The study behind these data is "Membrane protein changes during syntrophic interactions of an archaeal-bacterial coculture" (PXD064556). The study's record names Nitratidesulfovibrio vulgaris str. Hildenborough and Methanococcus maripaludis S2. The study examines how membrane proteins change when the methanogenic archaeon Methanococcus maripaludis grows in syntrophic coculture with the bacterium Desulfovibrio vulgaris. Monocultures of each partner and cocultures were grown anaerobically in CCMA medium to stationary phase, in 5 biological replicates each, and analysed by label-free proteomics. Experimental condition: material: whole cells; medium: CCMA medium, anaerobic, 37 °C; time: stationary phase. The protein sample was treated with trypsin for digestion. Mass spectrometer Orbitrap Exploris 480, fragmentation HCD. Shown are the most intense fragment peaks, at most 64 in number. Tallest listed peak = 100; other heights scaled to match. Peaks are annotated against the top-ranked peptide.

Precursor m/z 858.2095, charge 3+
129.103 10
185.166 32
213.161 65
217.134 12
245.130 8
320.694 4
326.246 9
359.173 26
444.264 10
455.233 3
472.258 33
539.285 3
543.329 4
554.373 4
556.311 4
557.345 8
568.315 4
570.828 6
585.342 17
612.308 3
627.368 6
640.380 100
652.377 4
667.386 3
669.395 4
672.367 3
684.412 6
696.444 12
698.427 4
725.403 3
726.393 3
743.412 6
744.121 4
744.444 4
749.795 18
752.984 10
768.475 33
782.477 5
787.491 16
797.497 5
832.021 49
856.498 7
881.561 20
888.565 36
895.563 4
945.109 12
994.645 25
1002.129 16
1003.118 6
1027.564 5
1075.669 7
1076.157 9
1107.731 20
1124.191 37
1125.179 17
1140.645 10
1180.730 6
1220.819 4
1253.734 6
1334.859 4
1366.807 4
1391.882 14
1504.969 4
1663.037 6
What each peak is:
* 543.329 = y5
* 640.380 = y6
* 320.694 = y6^2
* 768.475 = y7
* 881.561 = y8
* 994.645 = y9
* 1107.731 = y10
* 554.373 = y10^2
* 1220.819 = y11
* 1334.859 = y12
* 1391.882 = y13
* 696.444 = y13^2
* 1504.969 = y14
* 752.984 = y14^2
* 1663.037 = y16
* 832.021 = y16^2
* 888.565 = y17^2
* 945.109 = y18^2
* 1002.129 = y19^2
* 1075.669 = y20^2
* 1124.191 = y21^2
* 749.795 = y21^3
* 1180.730 = y22^2
* 787.491 = y22^3
* 213.161 = b2
* 326.246 = b3
* 684.412 = b6
* 797.497 = b7
* 667.386 = b6-NH3
* 185.166 = a2
* 217.134 = internal-PF-CO
* 245.130 = internal-PF
* 359.173 = internal-PFN
* 472.258 = internal-LPFN
* 585.342 = internal-PFNLI
Hits:
#1 IVLPFNLISAIGNIILIKPPITGR (very strong)
Elemental formula: C123H210N30O29
Calculated monoisotopic mass: 2571.5880 Da
Intensity explained: 81%
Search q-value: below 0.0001
Source protein: Conserved hypothetical archaeal protein (MMP0736, Q6LZ93)
Residues: 60-83
Protein's organism: Methanococcus maripaludis
Observed mass: 2571.607 Da
Order taken from the database: I1-V2, S9-A10, P20-R24